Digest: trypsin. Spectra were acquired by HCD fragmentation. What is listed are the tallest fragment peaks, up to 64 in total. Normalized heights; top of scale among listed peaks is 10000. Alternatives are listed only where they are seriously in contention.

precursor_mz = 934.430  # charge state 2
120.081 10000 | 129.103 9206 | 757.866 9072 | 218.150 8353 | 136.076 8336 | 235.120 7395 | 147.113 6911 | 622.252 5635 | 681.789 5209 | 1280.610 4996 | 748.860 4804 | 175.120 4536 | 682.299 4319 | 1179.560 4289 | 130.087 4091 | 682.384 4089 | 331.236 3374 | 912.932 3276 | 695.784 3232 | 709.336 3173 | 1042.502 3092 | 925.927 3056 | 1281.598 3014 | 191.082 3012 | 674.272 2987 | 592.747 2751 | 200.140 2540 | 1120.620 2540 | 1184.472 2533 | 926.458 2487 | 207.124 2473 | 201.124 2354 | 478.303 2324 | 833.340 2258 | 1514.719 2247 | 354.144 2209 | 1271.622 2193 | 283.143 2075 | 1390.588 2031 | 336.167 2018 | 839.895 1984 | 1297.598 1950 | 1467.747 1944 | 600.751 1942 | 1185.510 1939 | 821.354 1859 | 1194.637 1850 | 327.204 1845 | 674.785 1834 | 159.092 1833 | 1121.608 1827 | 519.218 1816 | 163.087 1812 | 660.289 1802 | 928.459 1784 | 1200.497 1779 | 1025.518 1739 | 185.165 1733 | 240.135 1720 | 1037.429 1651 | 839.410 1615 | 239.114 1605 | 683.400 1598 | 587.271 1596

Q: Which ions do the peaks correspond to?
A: 147.113 (y(1) +K); 218.150 (y(2) +A); 331.236 (y(3) +I); 478.303 (y(4) +F); 682.384 (y(6) +GF); 928.459 (y(8) +MD); 1042.502 (y(9) +N); 1179.560 (y(10) +H); 1280.610 (y(11) +T); 709.336 (y(12)²⁺ +H); 1514.719 (y(13) +P); 757.866 (y(13)²⁺); 191.082 (b(1) +(+43.01)-F); 354.144 (b(2) +Y); 622.252 (b(10)²⁺); 695.784 (b(11)²⁺ +F); 129.103 (y(1)-H2O); 130.087 (y(1)-NH3); 200.140 (y(2)-H2O); 201.124 (y(2)-NH3); 748.860 (y(13)-H2O²⁺); 163.087 (a(1)); 925.927 (parent-NH3²⁺); 207.124 (int PH-CO); 235.120 (int PH); 239.114 (int HT); 336.167 (int PHT); 587.271 (int PHTHN); 120.081 (imm. F); 136.076 (imm. Y)

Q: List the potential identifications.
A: (+43.01)-FYPHTHNMDGFFIAK, probability 99%